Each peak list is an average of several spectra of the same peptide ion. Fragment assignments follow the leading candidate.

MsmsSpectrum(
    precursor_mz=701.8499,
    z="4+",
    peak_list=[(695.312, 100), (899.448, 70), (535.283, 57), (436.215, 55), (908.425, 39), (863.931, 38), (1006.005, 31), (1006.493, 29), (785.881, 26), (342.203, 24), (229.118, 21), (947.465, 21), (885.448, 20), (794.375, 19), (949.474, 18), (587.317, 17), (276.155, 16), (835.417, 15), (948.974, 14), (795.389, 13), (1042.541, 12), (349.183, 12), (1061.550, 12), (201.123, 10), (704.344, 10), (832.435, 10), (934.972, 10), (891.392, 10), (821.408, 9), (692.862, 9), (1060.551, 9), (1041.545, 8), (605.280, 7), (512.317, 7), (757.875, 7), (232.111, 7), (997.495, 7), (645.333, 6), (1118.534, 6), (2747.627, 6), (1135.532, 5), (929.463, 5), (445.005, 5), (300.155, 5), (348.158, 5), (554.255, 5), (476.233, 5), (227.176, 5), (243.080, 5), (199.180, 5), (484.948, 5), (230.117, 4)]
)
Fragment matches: y6 = 695.312; b16++ = 899.448; y5 = 535.283; y4 = 436.215; y8 = 908.425; b15++ = 863.931; b18++ = 1006.005; b18++ iso1 = 1006.493; b13++ = 785.881; y7 = 794.375; b17++ iso1 = 949.474; b14++ = 835.417; b17++ = 948.974; y7 iso1 = 795.389; y3 = 349.183; y8-NH3 = 891.392; b11++ = 692.862; b4 = 512.317; b18-NH3++ = 997.495; y20++ = 1118.534; internal LEG = 300.155; y6++ = 348.158; internal LL = 227.176; internal LL-CO = 199.180
Best match: RLLEGEEQRLC(cam)EGVGAVNVC(cam)VSSSR (99%)
Mods: carbamidomethylation on C11 and carbamidomethylation on C20 | Molecular formula: C113H194N38O41S2 | Backbone bonds with an ion: 13 of 24

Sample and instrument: The sample was obtained from Escherichia coli. Fragmentation = HCD.